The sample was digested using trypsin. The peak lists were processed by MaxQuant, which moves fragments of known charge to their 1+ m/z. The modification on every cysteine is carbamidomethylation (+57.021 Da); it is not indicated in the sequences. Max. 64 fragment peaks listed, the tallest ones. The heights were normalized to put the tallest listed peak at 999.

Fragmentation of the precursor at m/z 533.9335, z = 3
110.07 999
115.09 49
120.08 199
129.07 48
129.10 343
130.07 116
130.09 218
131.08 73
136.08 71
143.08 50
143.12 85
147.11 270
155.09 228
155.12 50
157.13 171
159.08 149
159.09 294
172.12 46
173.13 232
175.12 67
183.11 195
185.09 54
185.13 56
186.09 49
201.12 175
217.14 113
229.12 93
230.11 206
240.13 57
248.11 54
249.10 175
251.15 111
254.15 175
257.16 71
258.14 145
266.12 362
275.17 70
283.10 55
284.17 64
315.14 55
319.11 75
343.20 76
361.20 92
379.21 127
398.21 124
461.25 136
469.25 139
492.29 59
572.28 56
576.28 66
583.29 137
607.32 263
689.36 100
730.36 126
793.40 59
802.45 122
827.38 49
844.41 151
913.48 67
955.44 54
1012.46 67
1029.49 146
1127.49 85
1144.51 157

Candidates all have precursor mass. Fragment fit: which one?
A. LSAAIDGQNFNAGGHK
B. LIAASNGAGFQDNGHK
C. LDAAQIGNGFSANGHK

Option A: LSAAIDGQNFNAGGHK.

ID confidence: 99%
Labelled peaks: y1 = 147.11; y2 = 284.17; y4 = 398.21; y5 = 469.25; y6 = 583.29; y7 = 730.36; y8 = 844.41; y10 = 1029.49; y11 = 1144.51; b2 = 201.12; b4 = 343.20; y1-H2O = 129.10; y1-NH3 = 130.09; y8-NH3 = 827.38; y9-NH3 = 955.44; y10-NH3 = 1012.46; y11-NH3 = 1127.49; b2-H2O = 183.11; b3-H2O = 254.15; a2 = 173.13; AA-CO internal = 115.09; AG internal = 129.07; SA-CO internal = 131.08; AA internal = 143.08; AI-CO internal = 157.13; SA internal = 159.08; AI internal = 185.13; GQ internal = 186.09; ID internal = 229.12; SAA internal = 230.11; immonium H = 110.07; immonium F = 120.08